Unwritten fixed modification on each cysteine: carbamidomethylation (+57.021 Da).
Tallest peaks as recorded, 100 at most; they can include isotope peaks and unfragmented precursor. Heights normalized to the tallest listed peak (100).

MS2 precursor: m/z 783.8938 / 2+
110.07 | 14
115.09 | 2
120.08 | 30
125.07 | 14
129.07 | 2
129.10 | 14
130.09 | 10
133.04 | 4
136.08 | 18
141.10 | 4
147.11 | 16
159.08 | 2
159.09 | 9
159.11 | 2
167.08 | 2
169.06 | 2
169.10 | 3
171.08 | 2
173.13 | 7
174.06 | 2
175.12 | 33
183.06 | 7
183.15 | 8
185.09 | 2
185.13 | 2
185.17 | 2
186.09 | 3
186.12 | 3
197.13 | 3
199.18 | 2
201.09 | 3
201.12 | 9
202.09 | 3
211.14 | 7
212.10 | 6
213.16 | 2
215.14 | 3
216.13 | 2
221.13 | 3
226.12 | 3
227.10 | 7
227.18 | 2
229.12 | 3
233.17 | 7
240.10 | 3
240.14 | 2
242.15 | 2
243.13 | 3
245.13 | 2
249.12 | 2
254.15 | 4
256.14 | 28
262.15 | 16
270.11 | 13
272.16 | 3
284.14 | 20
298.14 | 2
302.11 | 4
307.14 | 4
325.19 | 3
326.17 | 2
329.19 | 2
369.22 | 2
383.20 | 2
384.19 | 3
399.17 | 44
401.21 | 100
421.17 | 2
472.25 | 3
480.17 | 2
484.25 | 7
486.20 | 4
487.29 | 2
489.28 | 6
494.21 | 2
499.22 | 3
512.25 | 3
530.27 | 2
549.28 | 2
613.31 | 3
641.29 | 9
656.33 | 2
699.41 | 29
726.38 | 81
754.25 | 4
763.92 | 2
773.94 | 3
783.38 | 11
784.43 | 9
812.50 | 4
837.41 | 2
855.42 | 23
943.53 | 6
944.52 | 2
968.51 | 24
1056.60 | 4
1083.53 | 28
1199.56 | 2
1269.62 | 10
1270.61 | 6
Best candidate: LSPWDLEPLDPER
Est. probability: 99%
Monoisotopic mass: 1565.7726 Da | Precursor error: +0.3 ppm | Explained intensity: 57% | Bonds covered: 8 of 12 | Order not shown by the fragments: L1-S2, P8-D10, P11-E12
What each peak is: y1 (175.12) | y3 (401.21) | y6 (726.38) | y7 (855.42) | y8 (968.51) | y9 (1083.53) | y10 (1269.62) | b2 (201.12) | y3-H2O (383.20) | y3-NH3 (384.19) | y4-NH3 (499.22) | y7-H2O (837.41) | a2 (173.13) | int. SP-H2O (167.08) | int. PL-CO (183.15) | int. SP (185.09) | int. PL (211.14) | int. LE-CO (215.14) | int. EP (227.10) | int. DL (229.12) | int. LE (243.13) | int. PW-CO (256.14) | int. PW (284.14) | int. WD (302.11) | int. PLD (326.17) | int. PWD (399.17) | int. SPWD (486.20) | int. PWDL (512.25) | int. PWDLE (641.29) | Imm-W (159.09)

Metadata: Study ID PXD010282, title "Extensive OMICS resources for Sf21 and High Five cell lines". Species listed for the study: Spodoptera frugiperda and Trichoplusia ni. Sample details: strain: Sf21; material: cells; extract: tryptic peptides, high pH reversed-phase prefractionated; method: MaxQuant Andromeda peak list, HCD FTMS. The proteins were cleaved with trypsin. Fragment peaks have been charge-reduced to 1+ wherever their charge could be determined.